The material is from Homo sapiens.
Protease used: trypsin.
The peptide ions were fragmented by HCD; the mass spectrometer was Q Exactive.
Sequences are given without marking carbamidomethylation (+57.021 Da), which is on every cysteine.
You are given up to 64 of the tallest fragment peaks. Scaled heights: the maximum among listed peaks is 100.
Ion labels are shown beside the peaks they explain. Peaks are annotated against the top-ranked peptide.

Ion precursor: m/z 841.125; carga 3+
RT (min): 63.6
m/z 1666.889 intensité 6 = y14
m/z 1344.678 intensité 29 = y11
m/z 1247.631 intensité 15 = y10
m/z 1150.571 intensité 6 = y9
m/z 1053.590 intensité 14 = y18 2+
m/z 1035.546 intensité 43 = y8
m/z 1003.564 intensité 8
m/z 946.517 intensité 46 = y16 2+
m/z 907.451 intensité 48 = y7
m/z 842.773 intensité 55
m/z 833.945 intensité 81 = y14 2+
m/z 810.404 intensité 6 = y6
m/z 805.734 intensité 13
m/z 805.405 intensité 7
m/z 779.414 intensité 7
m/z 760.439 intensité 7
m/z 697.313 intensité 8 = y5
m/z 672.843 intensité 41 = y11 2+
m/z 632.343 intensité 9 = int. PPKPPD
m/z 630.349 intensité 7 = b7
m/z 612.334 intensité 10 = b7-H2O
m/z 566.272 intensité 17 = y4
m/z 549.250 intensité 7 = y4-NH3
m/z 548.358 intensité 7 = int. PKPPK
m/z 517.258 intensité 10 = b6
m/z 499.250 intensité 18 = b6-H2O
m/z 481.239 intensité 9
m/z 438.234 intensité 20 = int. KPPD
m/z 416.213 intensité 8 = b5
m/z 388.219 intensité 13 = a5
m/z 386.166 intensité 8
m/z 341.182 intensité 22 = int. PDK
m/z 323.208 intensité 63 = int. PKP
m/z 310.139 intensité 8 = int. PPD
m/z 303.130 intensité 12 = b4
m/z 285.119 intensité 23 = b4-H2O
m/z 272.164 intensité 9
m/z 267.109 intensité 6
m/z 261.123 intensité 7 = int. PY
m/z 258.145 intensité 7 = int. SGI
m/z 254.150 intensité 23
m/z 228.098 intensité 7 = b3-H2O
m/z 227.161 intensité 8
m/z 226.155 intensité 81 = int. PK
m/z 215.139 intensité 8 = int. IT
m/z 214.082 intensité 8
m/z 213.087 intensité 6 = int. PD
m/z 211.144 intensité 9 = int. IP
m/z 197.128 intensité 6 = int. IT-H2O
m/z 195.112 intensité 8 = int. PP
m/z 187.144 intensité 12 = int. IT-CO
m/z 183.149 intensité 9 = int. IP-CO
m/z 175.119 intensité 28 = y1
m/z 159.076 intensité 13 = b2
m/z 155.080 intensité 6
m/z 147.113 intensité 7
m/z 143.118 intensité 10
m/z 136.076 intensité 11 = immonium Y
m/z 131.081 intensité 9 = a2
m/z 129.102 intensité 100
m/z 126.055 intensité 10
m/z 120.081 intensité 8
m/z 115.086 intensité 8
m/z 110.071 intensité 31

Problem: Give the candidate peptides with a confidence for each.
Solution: ASSGITIPKPPKPPDKPLMPYMR
Reliability: very high, 99%
Close rivals: none

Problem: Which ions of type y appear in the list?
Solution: y1, y4, y5, y6, y7, y8, y9, y10, y11, y14, y16 and y18.

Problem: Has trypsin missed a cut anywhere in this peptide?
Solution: No, none.

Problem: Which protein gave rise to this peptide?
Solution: SWI/SNF-related matrix-associated actin-dependent regulator of chromatin subfamily E member 1 (SMARCE1, Q969G3), residues 53 to 75.